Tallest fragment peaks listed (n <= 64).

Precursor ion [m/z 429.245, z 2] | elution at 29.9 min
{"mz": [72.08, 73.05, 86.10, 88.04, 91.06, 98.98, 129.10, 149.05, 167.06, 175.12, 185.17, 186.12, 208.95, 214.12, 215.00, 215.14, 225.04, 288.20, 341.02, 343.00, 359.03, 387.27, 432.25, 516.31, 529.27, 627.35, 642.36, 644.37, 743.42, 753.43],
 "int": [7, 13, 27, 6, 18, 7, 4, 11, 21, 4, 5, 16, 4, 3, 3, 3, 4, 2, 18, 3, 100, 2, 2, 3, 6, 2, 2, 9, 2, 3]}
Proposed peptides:
1. NVQEVLR | 0.99
Intensity explained: 24% | Bonds covered: 5 of 6 | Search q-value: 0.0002 | Source protein: Thioredoxin peroxidase 2 (tpx2, Q9BKL4) | Species: Plasmodium falciparum | Precursor neutral mass: 856.475 Da | Stretches of unproven order: N1-V2
Peak assignments: 72.08: Imm-V | 86.10: Imm-L/I | 175.12: y1 | 186.12: a2 | 214.12: b2 | 288.20: y2 | 387.27: y3 | 516.31: y4 | 627.35: y5-NH3 | 644.37: y5

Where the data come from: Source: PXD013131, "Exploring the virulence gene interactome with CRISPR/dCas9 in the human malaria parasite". Taxon: Plasmodium falciparum 3D7. The sample: strain: 3D7. Proteins were digested with trypsin. Recorded with HCD fragmentation (instrument: Q Exactive HF-X).